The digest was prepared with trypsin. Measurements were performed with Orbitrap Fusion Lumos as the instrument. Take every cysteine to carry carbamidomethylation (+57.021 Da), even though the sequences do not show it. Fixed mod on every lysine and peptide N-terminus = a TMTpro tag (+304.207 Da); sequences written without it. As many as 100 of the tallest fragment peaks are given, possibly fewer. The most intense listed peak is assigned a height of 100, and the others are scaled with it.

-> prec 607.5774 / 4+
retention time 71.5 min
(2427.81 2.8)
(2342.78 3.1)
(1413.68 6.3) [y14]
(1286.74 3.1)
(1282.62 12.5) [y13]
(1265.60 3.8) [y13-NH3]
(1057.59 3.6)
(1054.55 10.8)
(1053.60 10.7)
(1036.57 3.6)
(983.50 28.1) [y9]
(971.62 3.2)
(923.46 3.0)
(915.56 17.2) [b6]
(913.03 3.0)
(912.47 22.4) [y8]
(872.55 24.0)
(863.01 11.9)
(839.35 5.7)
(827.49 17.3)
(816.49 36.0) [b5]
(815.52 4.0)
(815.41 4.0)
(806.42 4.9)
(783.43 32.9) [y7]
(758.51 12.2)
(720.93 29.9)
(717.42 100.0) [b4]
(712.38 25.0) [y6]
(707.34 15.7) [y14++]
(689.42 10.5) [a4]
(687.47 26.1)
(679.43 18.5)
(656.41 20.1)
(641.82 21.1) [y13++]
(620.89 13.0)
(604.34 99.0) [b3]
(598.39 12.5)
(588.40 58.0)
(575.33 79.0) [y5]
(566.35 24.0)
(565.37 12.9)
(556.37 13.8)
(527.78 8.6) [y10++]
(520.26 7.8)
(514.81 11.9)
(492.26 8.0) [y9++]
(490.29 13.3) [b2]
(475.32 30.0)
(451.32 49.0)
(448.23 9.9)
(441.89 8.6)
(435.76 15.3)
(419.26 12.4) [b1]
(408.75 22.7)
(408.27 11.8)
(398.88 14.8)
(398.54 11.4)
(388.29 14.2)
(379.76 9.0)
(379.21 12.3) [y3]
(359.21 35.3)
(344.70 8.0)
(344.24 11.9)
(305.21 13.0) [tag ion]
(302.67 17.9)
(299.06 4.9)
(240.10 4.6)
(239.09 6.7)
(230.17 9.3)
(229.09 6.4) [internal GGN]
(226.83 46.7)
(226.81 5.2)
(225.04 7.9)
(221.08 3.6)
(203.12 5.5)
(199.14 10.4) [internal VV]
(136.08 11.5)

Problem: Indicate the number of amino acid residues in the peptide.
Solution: Length: 21 residues.

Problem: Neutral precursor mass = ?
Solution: Result 2426.280 Da; calc: (m/z − 1.00728) × 4.

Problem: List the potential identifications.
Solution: NANLVVVMGGNAAEAHPVGFR (99%)

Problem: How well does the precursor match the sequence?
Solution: Using the theoretical m/z of 607.5776, one obtains an error of -0.3 ppm.

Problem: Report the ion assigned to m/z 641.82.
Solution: The ion observed at m/z 641.82 is y13++. It represents the last 13 residues (GGNAAEAHPVGFR), charge 2+.

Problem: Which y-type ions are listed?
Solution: y3, y5, y6, y7, y8, y9, y10, y13 and y14.

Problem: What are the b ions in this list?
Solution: b1, b2, b3, b4, b5 and b6.